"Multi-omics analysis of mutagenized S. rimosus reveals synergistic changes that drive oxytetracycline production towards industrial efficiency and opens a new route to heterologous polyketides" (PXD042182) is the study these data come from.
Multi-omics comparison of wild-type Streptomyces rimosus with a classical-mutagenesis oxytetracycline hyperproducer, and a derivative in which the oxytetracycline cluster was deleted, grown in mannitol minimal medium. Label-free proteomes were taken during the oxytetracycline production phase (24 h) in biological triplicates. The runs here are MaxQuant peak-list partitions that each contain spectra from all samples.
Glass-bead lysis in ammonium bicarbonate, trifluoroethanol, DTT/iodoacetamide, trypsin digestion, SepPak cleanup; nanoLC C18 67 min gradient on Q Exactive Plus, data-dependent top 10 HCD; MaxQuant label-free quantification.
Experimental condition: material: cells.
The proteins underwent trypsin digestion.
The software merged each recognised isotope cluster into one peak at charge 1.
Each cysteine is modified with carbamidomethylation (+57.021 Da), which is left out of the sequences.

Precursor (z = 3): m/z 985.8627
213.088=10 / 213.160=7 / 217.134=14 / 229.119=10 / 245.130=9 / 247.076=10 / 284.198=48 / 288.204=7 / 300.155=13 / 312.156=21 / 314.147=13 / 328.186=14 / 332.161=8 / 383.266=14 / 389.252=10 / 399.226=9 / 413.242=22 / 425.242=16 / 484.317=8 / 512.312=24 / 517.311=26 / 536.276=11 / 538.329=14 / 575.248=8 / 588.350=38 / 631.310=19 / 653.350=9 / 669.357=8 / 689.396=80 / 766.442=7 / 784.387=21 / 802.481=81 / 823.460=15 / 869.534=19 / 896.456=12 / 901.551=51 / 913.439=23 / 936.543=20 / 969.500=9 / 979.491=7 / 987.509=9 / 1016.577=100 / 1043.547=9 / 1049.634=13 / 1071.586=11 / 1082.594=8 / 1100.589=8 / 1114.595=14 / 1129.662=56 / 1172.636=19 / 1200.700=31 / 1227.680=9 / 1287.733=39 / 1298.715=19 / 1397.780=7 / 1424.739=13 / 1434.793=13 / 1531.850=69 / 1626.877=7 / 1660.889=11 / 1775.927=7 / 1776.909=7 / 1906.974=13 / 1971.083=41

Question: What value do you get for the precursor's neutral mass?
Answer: Take the m/z, subtract 1.00728, multiply what remains by 3, and you get 2954.566 Da.

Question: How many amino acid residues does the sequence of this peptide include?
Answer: Its length is 27 residues.

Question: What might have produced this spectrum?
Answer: ALVVEPDVLLMDEPFSALDVLTAQTLR
Certainty: 99%

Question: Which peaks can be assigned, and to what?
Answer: 213.088: internal-PD, 213.160: internal-LV, 217.134: internal-PF-CO, 229.119: internal-VE, 245.130: internal-PF, 247.076: internal-MD, 284.198: b3+, 288.204: y2+, 300.155: internal-ALD, 312.156: internal-PDV, 328.186: internal-VVE, 332.161: internal-PFS, 383.266: b4+, 389.252: y3+, 399.226: internal-ALDV, 425.242: internal-VVEP, 484.317: a5+, 512.312: b5+, 517.311: y4+, 538.329: internal-PDVLL, 588.350: y5+, 631.310: internal-PFSALD, 689.396: y6+, 802.481: y7+, 823.460: b8+, 901.551: y8+, 936.543: b9+, 1016.577: y9+, 1049.634: b10+, 1129.662: y10+, 1200.700: y11+, 1287.733: y12+, 1424.739: b13+, 1434.793: y13+, 1531.850: y14+, 1660.889: y15+, 1775.927: y16+, 1906.974: y17+

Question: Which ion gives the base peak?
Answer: Identity of m/z 1016.577: y9+ - the last 9 residues (DVLTAQTLR), charge 1+.